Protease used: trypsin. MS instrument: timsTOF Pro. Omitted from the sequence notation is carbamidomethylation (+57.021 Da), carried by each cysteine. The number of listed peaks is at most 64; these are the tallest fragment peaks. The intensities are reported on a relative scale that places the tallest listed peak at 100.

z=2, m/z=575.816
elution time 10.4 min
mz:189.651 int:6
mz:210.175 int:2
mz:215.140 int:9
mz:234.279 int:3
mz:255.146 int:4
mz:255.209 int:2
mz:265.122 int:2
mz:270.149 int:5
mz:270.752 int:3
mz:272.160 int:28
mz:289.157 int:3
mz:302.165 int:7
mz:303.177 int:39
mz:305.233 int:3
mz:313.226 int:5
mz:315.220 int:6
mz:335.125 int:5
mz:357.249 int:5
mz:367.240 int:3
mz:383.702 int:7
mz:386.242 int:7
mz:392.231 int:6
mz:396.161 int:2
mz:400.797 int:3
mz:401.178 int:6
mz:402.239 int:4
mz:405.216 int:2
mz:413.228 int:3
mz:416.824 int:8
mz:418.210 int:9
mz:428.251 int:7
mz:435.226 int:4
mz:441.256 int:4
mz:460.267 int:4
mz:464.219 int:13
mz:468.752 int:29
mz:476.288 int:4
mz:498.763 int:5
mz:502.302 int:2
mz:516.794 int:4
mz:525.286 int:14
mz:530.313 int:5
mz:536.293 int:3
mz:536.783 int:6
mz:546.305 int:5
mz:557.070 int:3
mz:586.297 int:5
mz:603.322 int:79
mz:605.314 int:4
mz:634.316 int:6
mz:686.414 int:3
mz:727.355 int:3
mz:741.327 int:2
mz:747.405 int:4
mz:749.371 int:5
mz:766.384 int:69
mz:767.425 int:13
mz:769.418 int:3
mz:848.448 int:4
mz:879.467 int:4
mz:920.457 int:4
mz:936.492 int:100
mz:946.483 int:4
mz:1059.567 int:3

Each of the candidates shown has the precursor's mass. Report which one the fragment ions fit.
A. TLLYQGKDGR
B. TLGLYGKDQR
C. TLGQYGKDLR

Option B, TLGLYGKDQR. Count the b and y ions that match: 4 for A, 14 for B and 6 for C.

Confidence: 99%
Peak labels:
303.177 → y2
418.210 → y3
546.305 → y4
603.322 → y5
302.165 → y5++
766.384 → y6
383.702 → y6++
879.467 → y7
936.492 → y8
468.752 → y8++
525.286 → y9++
215.140 → b2
272.160 → b3
848.448 → b8
401.178 → y3-NH3
586.297 → y5-NH3
749.371 → y6-NH3
367.240 → b4-H2O